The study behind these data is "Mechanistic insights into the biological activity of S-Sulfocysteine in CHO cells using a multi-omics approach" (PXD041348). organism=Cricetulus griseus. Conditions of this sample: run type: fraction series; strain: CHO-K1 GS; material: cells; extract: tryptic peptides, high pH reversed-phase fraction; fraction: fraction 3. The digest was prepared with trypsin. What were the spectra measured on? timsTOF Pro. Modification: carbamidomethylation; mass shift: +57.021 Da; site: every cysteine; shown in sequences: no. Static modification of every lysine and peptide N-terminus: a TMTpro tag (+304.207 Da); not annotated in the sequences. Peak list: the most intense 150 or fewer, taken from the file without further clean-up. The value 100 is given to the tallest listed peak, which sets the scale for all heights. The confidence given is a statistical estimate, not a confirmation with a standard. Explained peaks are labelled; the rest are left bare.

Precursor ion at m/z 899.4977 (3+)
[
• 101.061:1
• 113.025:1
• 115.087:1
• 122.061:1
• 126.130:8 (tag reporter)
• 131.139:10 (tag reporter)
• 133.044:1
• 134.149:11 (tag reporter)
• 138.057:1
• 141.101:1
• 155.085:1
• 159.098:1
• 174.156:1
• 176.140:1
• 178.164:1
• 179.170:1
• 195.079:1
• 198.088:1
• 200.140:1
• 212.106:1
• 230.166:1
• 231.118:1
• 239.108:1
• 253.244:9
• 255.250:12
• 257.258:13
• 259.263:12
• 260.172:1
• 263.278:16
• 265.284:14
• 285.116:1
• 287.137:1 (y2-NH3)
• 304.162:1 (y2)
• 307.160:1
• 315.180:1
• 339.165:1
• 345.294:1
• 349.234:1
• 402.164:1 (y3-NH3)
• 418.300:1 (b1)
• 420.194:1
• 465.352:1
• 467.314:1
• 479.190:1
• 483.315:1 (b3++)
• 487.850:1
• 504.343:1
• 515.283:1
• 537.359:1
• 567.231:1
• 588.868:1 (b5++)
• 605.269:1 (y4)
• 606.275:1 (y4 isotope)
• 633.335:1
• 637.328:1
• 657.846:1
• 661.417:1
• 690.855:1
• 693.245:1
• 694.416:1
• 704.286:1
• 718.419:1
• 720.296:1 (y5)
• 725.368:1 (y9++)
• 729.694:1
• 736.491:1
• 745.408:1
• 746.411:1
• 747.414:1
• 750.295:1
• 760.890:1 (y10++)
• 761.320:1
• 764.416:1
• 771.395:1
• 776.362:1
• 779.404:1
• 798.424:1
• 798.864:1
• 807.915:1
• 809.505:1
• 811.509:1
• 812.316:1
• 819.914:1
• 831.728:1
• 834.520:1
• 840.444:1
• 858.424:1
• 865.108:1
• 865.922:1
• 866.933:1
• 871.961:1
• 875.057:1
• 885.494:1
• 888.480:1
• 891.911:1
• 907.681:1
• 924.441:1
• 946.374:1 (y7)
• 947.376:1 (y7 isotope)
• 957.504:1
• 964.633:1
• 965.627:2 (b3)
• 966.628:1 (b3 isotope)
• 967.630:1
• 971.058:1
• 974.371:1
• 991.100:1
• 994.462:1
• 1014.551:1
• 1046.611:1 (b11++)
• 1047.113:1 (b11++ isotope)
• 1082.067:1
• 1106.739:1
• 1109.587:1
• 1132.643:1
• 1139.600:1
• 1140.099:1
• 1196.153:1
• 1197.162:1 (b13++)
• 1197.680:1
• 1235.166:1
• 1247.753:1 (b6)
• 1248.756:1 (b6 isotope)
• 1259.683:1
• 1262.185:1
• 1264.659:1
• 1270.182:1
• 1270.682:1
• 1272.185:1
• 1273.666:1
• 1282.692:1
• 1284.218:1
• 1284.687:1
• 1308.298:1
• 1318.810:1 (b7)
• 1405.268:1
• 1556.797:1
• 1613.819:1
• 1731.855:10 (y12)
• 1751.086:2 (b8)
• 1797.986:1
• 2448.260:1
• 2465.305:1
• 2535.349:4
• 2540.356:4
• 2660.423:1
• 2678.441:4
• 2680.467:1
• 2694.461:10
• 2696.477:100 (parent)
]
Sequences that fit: {"IKDPNAAKPEDWDER": "fairly high, 90%"}
Formula: C101[13C]21H193N25[15N]6O36
Mass error: -1.4 ppm
Explained intensity: 56%
Backbone bonds with an ion: 9 of 14
Source protein: Calreticulin (H671_3g9525, G3HCX8)
Location: 208-222
Taxon: Cricetulus griseus
Precursor neutral mass: 2695.471 Da